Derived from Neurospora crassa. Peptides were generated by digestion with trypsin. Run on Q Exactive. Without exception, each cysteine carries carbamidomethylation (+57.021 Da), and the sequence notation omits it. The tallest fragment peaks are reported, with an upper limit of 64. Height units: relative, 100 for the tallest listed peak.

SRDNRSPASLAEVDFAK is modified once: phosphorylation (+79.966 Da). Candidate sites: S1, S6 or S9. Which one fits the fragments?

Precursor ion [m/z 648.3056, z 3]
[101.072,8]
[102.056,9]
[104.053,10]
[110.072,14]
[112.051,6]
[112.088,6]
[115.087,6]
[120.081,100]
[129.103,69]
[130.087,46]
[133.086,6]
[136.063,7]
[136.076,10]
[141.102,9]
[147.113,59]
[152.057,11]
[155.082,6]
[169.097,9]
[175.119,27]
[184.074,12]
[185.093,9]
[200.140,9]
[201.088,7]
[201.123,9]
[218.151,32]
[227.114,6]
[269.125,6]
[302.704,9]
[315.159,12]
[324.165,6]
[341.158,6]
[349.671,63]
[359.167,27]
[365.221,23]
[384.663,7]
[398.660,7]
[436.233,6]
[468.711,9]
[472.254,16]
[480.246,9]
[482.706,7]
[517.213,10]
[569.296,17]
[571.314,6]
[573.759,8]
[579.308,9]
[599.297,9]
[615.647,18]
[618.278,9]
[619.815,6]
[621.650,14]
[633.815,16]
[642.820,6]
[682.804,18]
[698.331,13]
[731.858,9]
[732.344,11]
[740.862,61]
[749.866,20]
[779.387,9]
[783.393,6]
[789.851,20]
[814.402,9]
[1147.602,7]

Modified at S6: SRDNRS(+79.97)PASLAEVDFAK. Localization to S6 is in line with b6²⁺ at 398.660, b8²⁺ at 482.706 and y11 at 1147.602; localization to S9 is not. A modification at S6 accounts for b5²⁺ at 315.159 and b3 at 359.167, whereas one at S1 does not.

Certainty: almost certain
Interpreted peaks: 147.113 is y1; 218.151 is y2; 365.221 is y3; 480.246 is y4; 579.308 is y5; 779.387 is y7; 1147.602 is y11; 359.167 is b3; 315.159 is b5²⁺; 398.660 is b6²⁺; 482.706 is b8²⁺; 618.278 is b11²⁺; 682.804 is b12²⁺; 732.344 is b13²⁺; 789.851 is b14²⁺; 129.103 is y1-H2O; 130.087 is y1-NH3; 200.140 is y2-H2O; 201.123 is y2-NH3; 227.114 is b2-NH3; 341.158 is b3-H2O; 698.331 is b6-H3PO4; 349.671 is b6-H3PO4²⁺; 517.213 is b9-H2O²⁺; 573.759 is b10-H2O²⁺; 569.296 is b11-H3PO4²⁺; 633.815 is b12-H3PO4²⁺; 740.862 is b14-H3PO4²⁺; 814.402 is b15-H3PO4²⁺; 615.647 is p-H3PO4³⁺; 141.102 is int PA-CO; 169.097 is int PA; 201.088 is int AE; 102.056 is Imm-E; 112.088 is Imm-R-NH3; 120.081 is Imm-F